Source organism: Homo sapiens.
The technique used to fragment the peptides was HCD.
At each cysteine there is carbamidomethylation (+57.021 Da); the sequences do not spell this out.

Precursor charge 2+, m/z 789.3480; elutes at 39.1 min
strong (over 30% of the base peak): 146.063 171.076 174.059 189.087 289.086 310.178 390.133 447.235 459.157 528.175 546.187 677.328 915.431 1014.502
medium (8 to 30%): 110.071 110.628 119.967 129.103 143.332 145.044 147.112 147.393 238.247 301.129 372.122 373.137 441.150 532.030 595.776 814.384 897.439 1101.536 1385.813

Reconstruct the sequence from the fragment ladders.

The precursor has m/z 789.3480 and charge 2+, which gives a neutral mass of 1576.681 Da.

y series, reading in from the C-terminus, initial value water plus a proton (19.018):
y1 147.112: +128.094 = K
y2 310.178: +163.066 = Y
y3 447.235: +137.057 = H
y5 677.328: +230.093 = a gap consistent with E + T, or M + V
y6 814.384: +137.056 = H
y7 915.431: +101.047 = T
y8 1014.502: +99.071 = V
y9 1101.536: +87.034 = S
Last y ion to MH+: 476.15 = residues not identified by this step

b ladder (N-terminus first), start = proton (1.007):
b1 174.059: +173.052 = M with the terminal +42.01
b2 289.086: +115.027 = D
b3 390.133: +101.047 = T

Joining the ladders at b 390.133 and y 1101.536: 87.03 = S

Combined: (+42.01)-MDTSSVTH{230.093}HYK. These steps give only the mass of each gap.

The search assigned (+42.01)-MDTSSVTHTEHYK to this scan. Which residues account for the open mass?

TE accounts for the 230.093 gap (calc. 230.090).
Calculated mass 1576.683 Da; observed 1576.681 Da.

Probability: 0.99
Annotation: 110.071 = immonium H; 129.103 = y1-H2O; 146.063 = a1; 147.112 = y1; 171.076 = internal TS-H2O; 174.059 = b1; 189.087 = internal TS; 289.086 = b2; 301.129 = internal HY; 310.178 = y2; 372.122 = b3-H2O; 390.133 = b3; 447.235 = y3; 459.157 = b4-H2O; 546.187 = b5-H2O; 677.328 = y5; 814.384 = y6; 915.431 = y7; 1014.502 = y8; 1101.536 = y9